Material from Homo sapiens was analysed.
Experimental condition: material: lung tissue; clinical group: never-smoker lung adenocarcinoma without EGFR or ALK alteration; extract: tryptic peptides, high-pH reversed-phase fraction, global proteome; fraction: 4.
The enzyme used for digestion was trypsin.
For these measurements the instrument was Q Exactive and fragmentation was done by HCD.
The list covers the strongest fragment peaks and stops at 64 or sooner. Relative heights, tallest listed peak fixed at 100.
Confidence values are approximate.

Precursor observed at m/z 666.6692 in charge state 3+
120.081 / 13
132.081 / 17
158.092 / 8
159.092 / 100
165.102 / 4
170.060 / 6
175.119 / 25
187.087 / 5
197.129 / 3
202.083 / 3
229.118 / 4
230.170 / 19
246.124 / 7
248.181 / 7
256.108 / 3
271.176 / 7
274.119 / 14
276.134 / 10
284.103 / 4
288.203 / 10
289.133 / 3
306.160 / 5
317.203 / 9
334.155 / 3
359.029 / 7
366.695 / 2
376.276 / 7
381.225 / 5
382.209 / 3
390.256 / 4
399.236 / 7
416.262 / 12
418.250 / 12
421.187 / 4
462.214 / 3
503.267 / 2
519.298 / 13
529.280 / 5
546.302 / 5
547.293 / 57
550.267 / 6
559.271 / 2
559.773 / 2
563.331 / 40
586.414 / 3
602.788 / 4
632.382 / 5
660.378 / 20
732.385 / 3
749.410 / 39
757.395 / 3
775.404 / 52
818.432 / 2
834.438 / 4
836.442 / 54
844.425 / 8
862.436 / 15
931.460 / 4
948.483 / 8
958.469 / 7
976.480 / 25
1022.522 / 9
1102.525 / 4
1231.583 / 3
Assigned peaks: 175.119 is y(1) +R, 288.203 is y(2) +L, 416.262 is y(3) +Q, 563.331 is y(4) +F, 749.410 is y(5) +W, 836.442 is y(6) +S, 1022.522 is y(7) +W, 317.203 is b(1) +(+229.16)-S, 418.250 is b(2) +T, 547.293 is b(3) +E, 660.378 is b(4) +L, 775.404 is b(5) +D, 862.436 is b(6) +S, 976.480 is b(7) +N, 158.092 is y(1)-NH3, 271.176 is y(2)-NH3, 399.236 is y(3)-NH3, 546.302 is y(4)-NH3, 732.385 is y(5)-NH3, 366.695 is y(5)-NH3^2+, 818.432 is y(6)-H2O, 529.280 is b(3)-H2O, 757.395 is b(5)-H2O, 844.425 is b(6)-H2O, 958.469 is b(7)-H2O, 1231.583 is b(9)-H2O, 390.256 is a(2), 519.298 is a(3), 632.382 is a(4), 834.438 is a(6), 948.483 is a(7), 202.083 is int. SN, 229.118 is int. LD, 246.124 is int. WS-CO, 256.108 is int. WS-H2O, 274.119 is int. WS, 276.134 is int. FQ, 306.160 is int. WF-CO, 334.155 is int. WF, 421.187 is int. SWF, 462.214 is int. WFQ, 120.081 is F immonium, 159.092 is W immonium, 230.170 is tag ion
Possible sequences:
- (+229.16)-STELDSNWSWFQLR (0.99)
Modified residues: a TMT 6/10/11-plex tag on the N-terminus
Calculated monoisotopic mass: 1996.9846 Da
Error: +0.6 ppm
Share of listed intensity explained: 87%
Species: Homo sapiens